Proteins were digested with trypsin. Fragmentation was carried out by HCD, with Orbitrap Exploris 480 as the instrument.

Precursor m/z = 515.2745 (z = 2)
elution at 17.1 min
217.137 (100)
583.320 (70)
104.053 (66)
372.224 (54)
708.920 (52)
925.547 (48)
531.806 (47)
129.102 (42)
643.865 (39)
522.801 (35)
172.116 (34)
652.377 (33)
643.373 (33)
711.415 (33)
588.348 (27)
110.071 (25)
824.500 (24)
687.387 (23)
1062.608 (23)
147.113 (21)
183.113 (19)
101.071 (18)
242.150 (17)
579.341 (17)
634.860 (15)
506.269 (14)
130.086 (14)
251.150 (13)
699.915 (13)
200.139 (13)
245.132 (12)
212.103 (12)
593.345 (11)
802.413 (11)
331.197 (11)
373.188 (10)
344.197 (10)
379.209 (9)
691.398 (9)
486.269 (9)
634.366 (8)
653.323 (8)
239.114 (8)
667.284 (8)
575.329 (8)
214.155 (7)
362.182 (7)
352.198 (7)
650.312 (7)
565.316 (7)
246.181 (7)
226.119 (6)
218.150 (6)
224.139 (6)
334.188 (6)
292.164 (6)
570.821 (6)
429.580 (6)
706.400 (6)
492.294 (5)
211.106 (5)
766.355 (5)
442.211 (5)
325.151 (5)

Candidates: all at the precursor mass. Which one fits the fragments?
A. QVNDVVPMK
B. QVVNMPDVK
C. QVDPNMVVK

Chosen: C (QVDPNMVVK).

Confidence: 0.99
Identified fragments:
104.053 imm M
129.102 y1-H2O+
687.387 y6+
147.113 y1+
101.071 a1+
506.269 parent-H2O++
130.086 y1-NH3+
200.139 a2+
802.413 y7+
344.197 y6++
667.284 b6-H2O+
246.181 y2+
211.106 b2-NH3+
766.355 b7-H2O+
325.151 b3-H2O+